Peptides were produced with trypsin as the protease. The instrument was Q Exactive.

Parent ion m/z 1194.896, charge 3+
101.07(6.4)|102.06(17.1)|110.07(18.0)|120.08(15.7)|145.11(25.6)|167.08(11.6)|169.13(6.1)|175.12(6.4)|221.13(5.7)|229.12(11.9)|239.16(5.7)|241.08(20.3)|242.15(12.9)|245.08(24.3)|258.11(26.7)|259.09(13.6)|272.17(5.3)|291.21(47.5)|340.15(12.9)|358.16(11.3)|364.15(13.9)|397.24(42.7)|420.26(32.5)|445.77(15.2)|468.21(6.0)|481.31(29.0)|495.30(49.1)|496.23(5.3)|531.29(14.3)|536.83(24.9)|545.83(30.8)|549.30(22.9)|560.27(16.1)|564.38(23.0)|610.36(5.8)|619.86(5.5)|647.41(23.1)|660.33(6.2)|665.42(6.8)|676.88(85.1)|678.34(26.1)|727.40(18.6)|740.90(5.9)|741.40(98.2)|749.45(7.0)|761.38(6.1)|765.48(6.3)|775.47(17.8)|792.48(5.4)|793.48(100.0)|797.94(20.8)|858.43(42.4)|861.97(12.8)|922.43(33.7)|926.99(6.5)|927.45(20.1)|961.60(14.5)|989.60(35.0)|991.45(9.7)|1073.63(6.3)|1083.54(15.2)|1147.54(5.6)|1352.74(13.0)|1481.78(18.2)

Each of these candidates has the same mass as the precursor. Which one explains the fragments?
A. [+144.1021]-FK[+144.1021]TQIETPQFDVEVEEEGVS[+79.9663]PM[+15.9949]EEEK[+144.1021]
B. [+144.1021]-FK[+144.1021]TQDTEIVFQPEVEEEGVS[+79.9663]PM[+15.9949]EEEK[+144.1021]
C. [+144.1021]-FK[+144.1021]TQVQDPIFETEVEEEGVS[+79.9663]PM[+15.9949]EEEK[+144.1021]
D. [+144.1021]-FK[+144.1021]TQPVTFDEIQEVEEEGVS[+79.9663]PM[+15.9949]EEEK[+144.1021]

D ([+144.1021]-FK[+144.1021]TQPVTFDEIQEVEEEGVS[+79.9663]PM[+15.9949]EEEK[+144.1021]). Count of matched b and y ions: 10 for A, 10 for B, 10 for C and 19 for D.

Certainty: 99%
Peak identities: Imm-Q (101.07); Imm-E (102.06); Imm-F (120.08); tag ion (145.11); int(EV) (229.12); int(EE-H2O) (241.08); int(IQ) (242.15); int(DE) (245.08); int(QE) (258.11); int(EE) (259.09); y(1) (291.21); int(DEI-H2O) (340.15); int(DEI) (358.16); int(TFD) (364.15); b(4)(2+) (397.24); y(2) (420.26); b(5)(2+) (445.77); b(6)(2+) (495.30); y(7)-H3PO4(2+) (496.23); y(3)-H2O (531.29); b(7)-H2O(2+) (536.83); b(7)(2+) (545.83); y(3) (549.30); int(PVTFD) (560.27); b(2) (564.38); b(8)-H2O(2+) (610.36); b(3)-H2O (647.41); y(4)-H2O (660.33); b(3) (665.42); b(9)(2+) (676.88); y(4) (678.34); b(10)(2+) (741.40); y(5)-CH4SO (761.38); a(4) (765.48); b(4)-H2O (775.47); b(4) (793.48); b(11)(2+) (797.94); y(6)-CH4SO (858.43); b(12)(2+) (861.97); y(6) (922.43); a(6) (961.60); b(6) (989.60); y(7)-H3PO4 (991.45); b(7)-NH3 (1073.63); y(9)-H3PO4 (1147.54); b(9) (1352.74); b(10) (1481.78)